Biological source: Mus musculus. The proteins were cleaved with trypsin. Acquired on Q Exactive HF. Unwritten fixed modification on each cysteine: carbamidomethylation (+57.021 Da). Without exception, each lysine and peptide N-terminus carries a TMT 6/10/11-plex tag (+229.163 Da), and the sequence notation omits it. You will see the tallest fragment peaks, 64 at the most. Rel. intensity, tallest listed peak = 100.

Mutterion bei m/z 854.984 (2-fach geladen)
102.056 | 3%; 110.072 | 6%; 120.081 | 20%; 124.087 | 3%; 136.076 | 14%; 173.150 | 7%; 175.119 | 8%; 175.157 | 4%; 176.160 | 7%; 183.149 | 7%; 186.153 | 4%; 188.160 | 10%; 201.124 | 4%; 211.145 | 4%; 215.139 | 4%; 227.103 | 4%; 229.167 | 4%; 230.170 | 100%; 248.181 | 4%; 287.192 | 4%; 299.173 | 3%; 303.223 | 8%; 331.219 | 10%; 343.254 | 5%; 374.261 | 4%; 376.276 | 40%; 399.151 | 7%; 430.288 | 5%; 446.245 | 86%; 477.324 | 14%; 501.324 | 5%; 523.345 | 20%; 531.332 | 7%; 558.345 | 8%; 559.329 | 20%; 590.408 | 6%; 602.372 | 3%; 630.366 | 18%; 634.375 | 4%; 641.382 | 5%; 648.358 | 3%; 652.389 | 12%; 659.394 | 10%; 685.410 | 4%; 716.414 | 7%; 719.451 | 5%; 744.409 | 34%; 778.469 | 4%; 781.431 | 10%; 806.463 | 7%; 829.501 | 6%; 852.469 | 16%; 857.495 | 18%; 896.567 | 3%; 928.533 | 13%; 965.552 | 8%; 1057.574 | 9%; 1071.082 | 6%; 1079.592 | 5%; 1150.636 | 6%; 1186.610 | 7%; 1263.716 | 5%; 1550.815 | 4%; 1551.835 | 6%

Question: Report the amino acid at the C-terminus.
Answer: Lysine [K].

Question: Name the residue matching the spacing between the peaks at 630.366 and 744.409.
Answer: The difference is 114.043, which corresponds to asparagine (N), residue mass 114.043.

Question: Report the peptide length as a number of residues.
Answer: It has 11 residues.

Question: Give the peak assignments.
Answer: 376.276 = y1, 523.345 = y2, 652.389 = y3, 781.431 = y4, 852.469 = y5, 965.552 = y6, 1079.592 = y7, 1150.636 = y8, 1263.716 = y9, 331.219 = b1, 446.245 = b2, 559.329 = b3, 630.366 = b4, 744.409 = b5, 857.495 = b6, 928.533 = b7, 1057.574 = b8, 1186.610 = b9, 634.375 = y3-H2O, 303.223 = a1, 531.332 = a3, 602.372 = a4, 716.414 = a5, 829.501 = a6, 299.173 = internal IAN, 102.056 = E immonium, 120.081 = F immonium, 230.170 = tag ion

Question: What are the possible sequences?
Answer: TDIANLAEEFK, high, 99%

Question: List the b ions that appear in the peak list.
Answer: b1, b2, b3, b4, b5, b6, b7, b8 and b9.

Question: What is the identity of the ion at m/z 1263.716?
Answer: Ion: y9. m/z: 1263.716. Corresponds to the last 9 residues (IANLAEEFK), charge 1+.

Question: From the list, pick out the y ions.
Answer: y1, y2, y3, y4, y5, y6, y7, y8 and y9.

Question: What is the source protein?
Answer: Aconitate hydratase, mitochondrial (Aco2, Q99KI0), residues 313 to 323.